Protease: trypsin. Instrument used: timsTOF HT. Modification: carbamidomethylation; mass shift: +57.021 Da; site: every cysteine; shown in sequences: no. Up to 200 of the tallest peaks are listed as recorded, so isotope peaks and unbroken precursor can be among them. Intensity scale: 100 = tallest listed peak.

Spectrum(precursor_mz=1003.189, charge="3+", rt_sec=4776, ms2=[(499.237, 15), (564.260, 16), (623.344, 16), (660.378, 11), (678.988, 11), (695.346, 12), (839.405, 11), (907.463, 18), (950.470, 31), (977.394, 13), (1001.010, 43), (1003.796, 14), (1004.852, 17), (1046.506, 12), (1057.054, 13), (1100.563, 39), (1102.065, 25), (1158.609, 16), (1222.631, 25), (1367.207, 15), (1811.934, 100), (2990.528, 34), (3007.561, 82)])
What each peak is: b6 (695.35), y20++ (1057.05), y21++ (1100.56), y23++ (1222.63), y17 (1811.93), parent (3007.56)
Possible peptides:
#1 IYTSVMLSLTSPNPEEQGTSGITNALRK (confidence 0.60)